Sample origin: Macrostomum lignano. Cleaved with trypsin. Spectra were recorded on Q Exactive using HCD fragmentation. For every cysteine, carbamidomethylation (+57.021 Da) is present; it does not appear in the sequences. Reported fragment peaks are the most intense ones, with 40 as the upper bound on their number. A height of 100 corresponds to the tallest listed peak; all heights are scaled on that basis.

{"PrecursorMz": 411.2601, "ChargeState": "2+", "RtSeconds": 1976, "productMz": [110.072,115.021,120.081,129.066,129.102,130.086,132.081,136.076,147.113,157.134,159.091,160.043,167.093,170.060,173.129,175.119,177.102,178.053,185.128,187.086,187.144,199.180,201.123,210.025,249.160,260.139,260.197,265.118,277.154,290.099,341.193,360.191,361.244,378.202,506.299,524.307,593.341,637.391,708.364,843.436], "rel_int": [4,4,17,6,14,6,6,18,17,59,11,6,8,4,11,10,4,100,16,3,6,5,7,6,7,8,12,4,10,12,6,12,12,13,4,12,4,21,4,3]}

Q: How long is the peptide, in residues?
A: 7 residues.

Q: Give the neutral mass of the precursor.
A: Neutral mass = 2 × (m/z − 1.00728) = 820.506 Da.

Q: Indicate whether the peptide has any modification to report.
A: No, nothing to report.

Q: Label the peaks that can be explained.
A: 147.113 = y1 +K | 260.197 = y2 +I | 361.244 = y3 +T | 524.307 = y4 +Y | 637.391 = y5 +L | 185.128 = b2 +AL | 129.102 = y1-H2O | 130.086 = y1-NH3 | 506.299 = y4-H2O | 157.134 = a2 | 360.191 = LYT-H2O internal | 378.202 = LYT internal | 136.076 = immonium Y

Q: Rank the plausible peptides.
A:
1. ALLYTIK	99%

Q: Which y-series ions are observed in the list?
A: y1, y2, y3, y4 and y5.